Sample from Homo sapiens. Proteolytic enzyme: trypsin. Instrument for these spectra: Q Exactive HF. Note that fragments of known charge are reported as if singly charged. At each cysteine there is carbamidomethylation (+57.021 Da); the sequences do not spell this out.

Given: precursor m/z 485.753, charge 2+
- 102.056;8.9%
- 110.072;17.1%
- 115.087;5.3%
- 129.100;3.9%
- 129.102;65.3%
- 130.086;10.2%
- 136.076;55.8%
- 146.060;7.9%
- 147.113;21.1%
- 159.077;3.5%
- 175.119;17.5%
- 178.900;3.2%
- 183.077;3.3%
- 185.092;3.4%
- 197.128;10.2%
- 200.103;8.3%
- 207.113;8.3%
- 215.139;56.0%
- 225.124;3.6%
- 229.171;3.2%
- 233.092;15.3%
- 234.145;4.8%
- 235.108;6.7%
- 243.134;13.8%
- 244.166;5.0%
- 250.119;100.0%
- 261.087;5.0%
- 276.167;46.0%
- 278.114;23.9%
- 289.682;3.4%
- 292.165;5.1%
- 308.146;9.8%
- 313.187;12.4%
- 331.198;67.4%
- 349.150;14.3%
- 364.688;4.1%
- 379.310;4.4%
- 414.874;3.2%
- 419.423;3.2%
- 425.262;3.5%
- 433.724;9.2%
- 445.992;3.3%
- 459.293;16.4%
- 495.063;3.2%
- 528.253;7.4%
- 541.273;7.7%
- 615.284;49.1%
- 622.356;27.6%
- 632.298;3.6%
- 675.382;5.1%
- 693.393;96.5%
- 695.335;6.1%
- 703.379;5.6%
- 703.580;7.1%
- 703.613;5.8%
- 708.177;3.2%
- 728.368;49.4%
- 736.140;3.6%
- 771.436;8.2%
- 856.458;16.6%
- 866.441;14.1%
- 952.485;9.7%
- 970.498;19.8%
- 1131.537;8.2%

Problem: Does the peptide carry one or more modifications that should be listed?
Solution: None.

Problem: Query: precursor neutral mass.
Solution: 969.491 Da [(m/z − 1.00728) × 2].

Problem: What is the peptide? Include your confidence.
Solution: NYAYKPSK
Probability: 99%

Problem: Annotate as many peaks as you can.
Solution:
y1: 147.113
y2: 234.145
y3: 331.198
y4: 459.293
y5: 622.356
y6: 693.393
y7: 856.458
b2: 278.114
b3: 349.150
y1-18: 129.102
y1-17: 130.086
y3-18: 313.187
y6-18: 675.382
b2-17: 261.087
a2: 250.119
p: 970.498
internal PS: 185.092
internal YA-28: 207.113
internal YA: 235.108
internal YK: 292.165
immonium Y: 136.076

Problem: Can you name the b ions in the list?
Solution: b2 and b3.

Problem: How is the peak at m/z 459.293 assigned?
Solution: Identity of m/z 459.293: y4 - the last 4 residues (KPSK), charge 1+.